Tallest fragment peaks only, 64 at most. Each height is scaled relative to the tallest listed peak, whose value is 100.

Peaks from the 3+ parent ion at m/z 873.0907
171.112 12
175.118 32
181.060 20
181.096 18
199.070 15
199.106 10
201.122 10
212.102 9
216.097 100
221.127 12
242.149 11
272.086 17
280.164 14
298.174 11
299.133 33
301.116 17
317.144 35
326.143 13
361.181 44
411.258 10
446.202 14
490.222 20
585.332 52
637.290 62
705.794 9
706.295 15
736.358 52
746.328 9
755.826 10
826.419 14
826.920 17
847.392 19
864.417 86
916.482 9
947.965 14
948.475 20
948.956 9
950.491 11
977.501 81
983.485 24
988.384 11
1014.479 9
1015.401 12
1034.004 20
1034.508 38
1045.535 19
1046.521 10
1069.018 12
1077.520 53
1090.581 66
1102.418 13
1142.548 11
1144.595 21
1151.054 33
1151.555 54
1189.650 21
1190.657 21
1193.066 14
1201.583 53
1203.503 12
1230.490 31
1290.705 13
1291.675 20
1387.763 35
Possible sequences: {"SQTFSTAQDNQPTVLIQVFEGER plus a sodium ion in place of a proton (+21.982 Da), site not determined": "90%"}
Ion assignments:
- 216.097: b2
- 864.417: y7
- 977.501: y8
- 1090.581: y9
- 637.290: y5
- 1151.555: y20(2+)+i
- 1077.520: y19(2+)
- 1201.583: y21(2+)
- 736.358: y6
- 361.181: y3
- 1034.508: y18(2+)+i
- 317.144: b3
- 1151.054: y20(2+)
- 299.133: b3-H2O
- 175.118: y1
- 1230.490: b11
- 983.485: y17(2+)
- 1190.657: y10+i
- 1189.650: y10
- 948.475: y16(2+)+i
- 1034.004: y18(2+)
- 490.222: y4
- 847.392: y7-NH3
- 181.096: y3(2+)
- 706.295: b7-NH3
- 199.070: b2-NH3
- 1193.066: y21-NH3(2+)
- 446.202: b4-H2O
- 280.164: int(PTV-H2O)
- 947.965: y16(2+)
- 1290.705: y11
- 171.112: int(PT-CO)
- 988.384: b9
- 242.149: int(IQ)
- 298.174: int(PTV)
- 1142.548: y20-NH3(2+)
- 199.106: int(PT)
- 411.258: int(PTVL)
- 201.122: int(TV)

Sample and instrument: The proteins had been digested by trypsin. MS used: Q Exactive.